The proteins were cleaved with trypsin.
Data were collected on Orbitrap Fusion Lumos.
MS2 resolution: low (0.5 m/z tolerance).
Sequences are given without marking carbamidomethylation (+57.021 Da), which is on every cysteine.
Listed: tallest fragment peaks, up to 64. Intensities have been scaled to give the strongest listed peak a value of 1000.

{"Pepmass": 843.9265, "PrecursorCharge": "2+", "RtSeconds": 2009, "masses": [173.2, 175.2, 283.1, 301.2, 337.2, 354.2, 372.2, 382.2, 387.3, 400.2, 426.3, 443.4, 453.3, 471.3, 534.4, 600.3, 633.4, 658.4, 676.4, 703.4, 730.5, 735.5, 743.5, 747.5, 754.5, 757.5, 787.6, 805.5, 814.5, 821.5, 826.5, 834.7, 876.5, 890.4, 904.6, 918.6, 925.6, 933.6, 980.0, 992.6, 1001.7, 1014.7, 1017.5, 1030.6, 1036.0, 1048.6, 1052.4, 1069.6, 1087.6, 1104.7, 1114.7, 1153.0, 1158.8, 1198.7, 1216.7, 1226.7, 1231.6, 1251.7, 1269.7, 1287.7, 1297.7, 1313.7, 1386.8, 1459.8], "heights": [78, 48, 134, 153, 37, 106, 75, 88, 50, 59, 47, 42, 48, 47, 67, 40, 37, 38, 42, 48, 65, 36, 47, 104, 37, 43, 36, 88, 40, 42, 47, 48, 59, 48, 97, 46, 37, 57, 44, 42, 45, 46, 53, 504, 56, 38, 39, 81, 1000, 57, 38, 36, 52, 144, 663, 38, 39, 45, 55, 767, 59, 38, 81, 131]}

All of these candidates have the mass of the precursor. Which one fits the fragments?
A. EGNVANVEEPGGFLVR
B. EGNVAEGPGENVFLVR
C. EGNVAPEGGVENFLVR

Option B: EGNVAEGPGENVFLVR. Matched b and y ions: 9 for A, 17 for B and 12 for C.

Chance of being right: 99%
Assigned peaks: y1 at 175.2; y3 at 387.3; y4 at 534.4; y5 at 633.4; y6 at 747.5; y7 at 876.5; y8 at 933.6; y9 at 1030.6; y10 at 1087.6; y11 at 1216.7; y12 at 1287.7; y13 at 1386.8; b3 at 301.2; b4 at 400.2; b5 at 471.3; b6 at 600.3; b8 at 754.5; y6-NH3 at 730.5; y10-H2O at 1069.6; y11-H2O at 1198.7; y12-H2O at 1269.7; b3-H2O at 283.1; b4-H2O at 382.2; b5-H2O at 453.3; a4 at 372.2; a5 at 443.4